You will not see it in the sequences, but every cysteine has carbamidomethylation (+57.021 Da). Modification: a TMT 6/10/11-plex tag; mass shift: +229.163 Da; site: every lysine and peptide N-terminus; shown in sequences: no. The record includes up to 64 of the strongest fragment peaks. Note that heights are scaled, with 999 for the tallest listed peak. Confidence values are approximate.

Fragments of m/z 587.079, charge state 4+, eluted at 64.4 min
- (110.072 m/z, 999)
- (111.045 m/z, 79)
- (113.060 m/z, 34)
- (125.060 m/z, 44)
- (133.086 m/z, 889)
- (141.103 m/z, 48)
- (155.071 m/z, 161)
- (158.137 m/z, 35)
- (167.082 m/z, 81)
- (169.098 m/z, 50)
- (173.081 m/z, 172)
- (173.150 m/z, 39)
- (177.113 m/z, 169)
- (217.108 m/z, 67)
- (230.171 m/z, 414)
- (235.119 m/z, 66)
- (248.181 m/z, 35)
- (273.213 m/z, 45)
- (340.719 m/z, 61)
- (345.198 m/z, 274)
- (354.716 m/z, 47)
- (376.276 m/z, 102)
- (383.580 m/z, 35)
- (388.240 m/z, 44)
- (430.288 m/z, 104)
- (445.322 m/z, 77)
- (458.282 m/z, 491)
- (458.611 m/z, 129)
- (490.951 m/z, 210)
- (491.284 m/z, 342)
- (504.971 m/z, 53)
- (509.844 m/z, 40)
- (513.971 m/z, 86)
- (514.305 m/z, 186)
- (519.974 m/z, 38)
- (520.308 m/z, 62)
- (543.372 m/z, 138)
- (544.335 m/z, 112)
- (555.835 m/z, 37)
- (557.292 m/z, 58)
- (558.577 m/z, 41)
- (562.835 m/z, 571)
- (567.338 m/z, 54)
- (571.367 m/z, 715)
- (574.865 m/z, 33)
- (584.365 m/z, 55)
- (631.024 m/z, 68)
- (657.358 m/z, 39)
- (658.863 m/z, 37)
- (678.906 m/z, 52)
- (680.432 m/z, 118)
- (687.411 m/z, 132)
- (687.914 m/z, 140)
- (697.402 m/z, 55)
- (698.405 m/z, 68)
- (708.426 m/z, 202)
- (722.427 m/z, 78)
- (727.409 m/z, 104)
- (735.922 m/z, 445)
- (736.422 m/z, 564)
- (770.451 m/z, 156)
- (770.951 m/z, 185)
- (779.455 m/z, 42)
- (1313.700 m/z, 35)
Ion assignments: y1 (376.276) | y3++ (445.322) | y4++ (509.844) | y7++ (687.411) | y7+++ (458.611) | b1 (345.198) | b2 (458.282) | b3 (571.367) | b4 (708.426) | b4++ (354.716) | y7-NH3++ (678.906) | y9-H3PO4++ (770.451) | a2 (430.288) | a3 (543.372) | a4 (680.432) | immonium H (110.072) | whole tag (230.171) | y7++ iso1 (687.914) | y9-H3PO4++ iso1 (770.951)
First choice: DLLHPS[+79.9663]PEEEKRK
Confidence: very strong, 99%
Theoretical neutral mass: 2344.2760 Da
Share of listed intensity explained: 45%
Bond coverage: 8 of 12
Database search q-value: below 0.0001
Precursor neutral mass: 2344.287 Da
Order taken from the database: P5-S6, P7-E9, K11-R12

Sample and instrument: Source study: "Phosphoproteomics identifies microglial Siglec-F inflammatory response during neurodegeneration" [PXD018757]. The analysed material came from Mus musculus. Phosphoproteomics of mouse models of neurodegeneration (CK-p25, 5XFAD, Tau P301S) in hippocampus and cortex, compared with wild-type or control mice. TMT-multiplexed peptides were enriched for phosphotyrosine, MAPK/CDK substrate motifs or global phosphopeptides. Experimental condition: method: TMT labelled, phosphopeptide enrichment, LC-MS/MS. Enzyme: trypsin. The technique used to fragment the peptides was HCD.